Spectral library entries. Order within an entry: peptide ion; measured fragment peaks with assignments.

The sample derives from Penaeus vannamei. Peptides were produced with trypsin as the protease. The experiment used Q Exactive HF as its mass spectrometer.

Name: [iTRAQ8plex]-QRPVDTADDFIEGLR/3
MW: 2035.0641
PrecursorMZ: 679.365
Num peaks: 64
101.071 12 imm. Q
102.055 18 imm. E
110.072 47
130.065 13
136.076 34
139.086 10
141.093 21
143.099 23
145.099 29
147.110 17
153.106 11
157.096 12
158.093 13 y(1)-NH3
159.090 25
159.103 11
160.088 19
163.110 22
169.134 16
175.119 59 y(1)
183.149 16
188.069 11
201.121 10
201.182 51
203.183 27
205.095 11
205.190 12
211.144 13
219.193 55
221.194 23
253.079 25
295.188 27 b(2)^2
305.209 35
312.154 13 int(PVD)
323.220 13
345.224 47 y(3)
376.241 15
420.235 16
433.270 16 b(1)
450.763 100 b(5)^2
451.256 34
451.310 70
452.321 12
474.266 18 y(4)
501.289 12 b(6)^2
548.369 39
572.340 23 b(2)-NH3
587.356 14 y(5)
594.317 34 b(8)^2
639.292 13
651.832 81 b(9)^2
673.352 15 p-H2O^3
725.368 32 b(10)^2
734.420 40 y(6)
752.380 13
846.443 11
849.444 30 y(7)
866.435 13 b(13)-NH3^2
938.488 13
938.972 11
946.465 10 y(8)-H2O
947.490 38
964.474 19 y(8)
1136.558 31 y(10)
1447.684 10
Match confidence: 99%

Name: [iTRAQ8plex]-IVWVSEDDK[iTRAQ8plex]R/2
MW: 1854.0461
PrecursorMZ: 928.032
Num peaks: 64
110.072 20
136.076 12
139.087 11
141.093 19
143.101 21
143.110 11
145.100 45
145.110 9
147.110 18
149.117 10
157.097 8
159.104 8
161.110 7
163.111 17
171.076 10
175.119 26 y(1)
185.092 8
201.182 51
203.184 22
205.190 13
219.194 37
221.195 18
223.200 10
253.079 12
304.226 10
305.209 35
323.218 12
378.698 11
390.259 10
390.310 12
404.275 12
405.765 11
418.294 100 b(1)
438.241 8
442.269 10
448.311 12
451.315 20
452.234 27
462.308 12
501.770 13
517.363 39 b(2)
538.349 13
548.369 7
570.790 15
607.417 60 y(2)
616.290 11
703.442 14 b(3)
722.444 16 y(3)
802.516 9 b(4)
818.938 9
819.454 7 y(4)-H2O
897.459 13
903.470 10
919.518 8 p-NH3^2
1002.530 9
1037.541 14
1053.550 17 y(6)
1152.618 15 y(7)
1248.645 9 b(8)
1338.692 24 y(8)
1437.766 34 y(9)
1550.852 29
1636.895 7
1712.932 7
Match confidence: 99%

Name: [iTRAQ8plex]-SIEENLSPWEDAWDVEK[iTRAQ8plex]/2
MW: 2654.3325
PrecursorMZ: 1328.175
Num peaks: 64
110.072 10
141.093 6
143.101 33
143.110 12
145.100 41
145.110 20
159.091 17 imm. W
161.110 9
163.111 17
175.119 7
188.110 7
188.150 7
201.182 100
203.183 6
219.192 70
233.132 5
253.079 13
255.085 6
256.144 6 int(PW-CO)
284.139 11 int(PW)
302.112 8 int(WD)
305.209 24 whole tag
344.164 10
362.173 7
373.147 5 int(DAW)
374.231 40
392.242 68 b(1)
413.182 12 int(PWE)
443.230 7
451.315 83 y(1)
477.329 16 a(2)
487.314 19 b(2)-H2O
505.326 35 b(2)
528.208 19 int(PWED)
562.349 10 y(2)-H2O
580.359 36 y(2)
599.241 11 int(PWEDA)
606.375 9 a(3)
634.369 55 b(3)
679.426 49 y(3)
735.423 8
763.412 43 b(4)
791.455 9
794.453 21 y(4)
849.458 8 a(5)
877.454 81 b(5)
900.355 13
962.544 20 a(6)
980.539 12 y(5)
990.538 55 b(6)
1042.541 5
1049.577 9 a(7)
1051.573 25 y(6)
1059.559 36 b(7)-H2O
1061.547 7
1077.570 57 b(7)
1166.599 7 y(7)
1295.643 6 y(8)
1360.651 6
1361.603 6
1578.776 25 y(10)
1604.773 8 b(11)
1665.790 7 y(11)
1676.805 6
Match confidence: 99%

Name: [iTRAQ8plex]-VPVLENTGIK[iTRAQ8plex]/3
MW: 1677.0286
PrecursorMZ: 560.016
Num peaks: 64
102.055 8 imm. E
110.071 4
130.065 3
136.076 3
139.086 2
143.099 9
145.099 13
145.110 4
147.110 2
153.108 2
157.096 3
158.081 4
159.091 5
160.087 5
161.110 3
163.097 3
163.111 5
169.133 5 int(PV-CO)
171.075 3
175.119 3
197.128 8 int(PV)
198.088 3 int(NT-H2O)
199.071 2
201.182 19
203.183 3
205.190 2
215.139 3 int(LE-CO)
216.097 6 int(NT)
219.192 22
223.200 2
226.082 4 int(EN-H2O)
233.131 2
243.134 6 int(LE)
244.091 2 int(EN)
251.169 12
253.079 19
300.703 3
304.228 3
305.209 15 whole tag
310.213 4 int(PVL)
322.101 6
323.218 4
352.733 2 y(4)-H2O^2
376.286 7 a(1)
403.278 5
404.278 100 b(1)
409.753 3 y(5)-H2O^2
439.253 5 int(PVLE)
450.314 5
451.315 63 y(1)
501.330 3 b(2)
520.296 3
553.298 3 int(PVLEN)
564.399 12 y(2)
572.405 3 a(3)
600.399 39 b(3)
621.421 24 y(3)
713.482 11 b(4)
722.470 6 y(4)
818.503 3 y(5)-H2O
819.485 3 y(5)-NH3
836.516 5 y(5)
842.525 8 b(5)
956.570 3 b(6)
Match confidence: 99%